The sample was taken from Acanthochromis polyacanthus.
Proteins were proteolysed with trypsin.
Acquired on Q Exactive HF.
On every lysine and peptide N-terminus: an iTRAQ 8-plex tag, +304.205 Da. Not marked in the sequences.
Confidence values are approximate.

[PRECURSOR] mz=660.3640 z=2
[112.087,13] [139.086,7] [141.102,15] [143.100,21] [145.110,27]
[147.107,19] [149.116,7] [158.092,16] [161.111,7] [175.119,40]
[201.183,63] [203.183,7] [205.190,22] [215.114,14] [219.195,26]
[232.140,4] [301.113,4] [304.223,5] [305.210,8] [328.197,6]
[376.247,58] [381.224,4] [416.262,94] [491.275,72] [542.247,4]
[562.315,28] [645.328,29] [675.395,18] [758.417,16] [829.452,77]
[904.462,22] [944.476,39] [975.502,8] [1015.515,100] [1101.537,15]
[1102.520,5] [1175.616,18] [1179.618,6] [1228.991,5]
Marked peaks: 416.262 is y4, 829.452 is y9, 491.275 is b2, 376.247 is b1, 175.119 is y1, 944.476 is y10, 645.328 is y7, 562.315 is b3, 904.462 is b7, 675.395 is b4, 758.417 is y8, 158.092 is y1-NH3, 215.114 is y2-NH3, 112.087 is Imm-R-NH3, 305.210 is whole tag, 975.502 is b8, 328.197 is y3-NH3, 301.113 is internal GGDA, 232.140 is y2
Peptide: ADAIGGDALGR
Estimated probability: 0.99
Elemental formula: C48[13C]7H94N17[15N]O19
Theoretical neutral mass: 1318.7148 Da
Intensity explained: 60%
Source protein: Hemoglobin embryonic subunit alpha-like (A0A3Q1GVW1)
Location: 22-32
Measured neutral mass: 1318.713 Da
Residues whose order the peaks leave open: G5-D7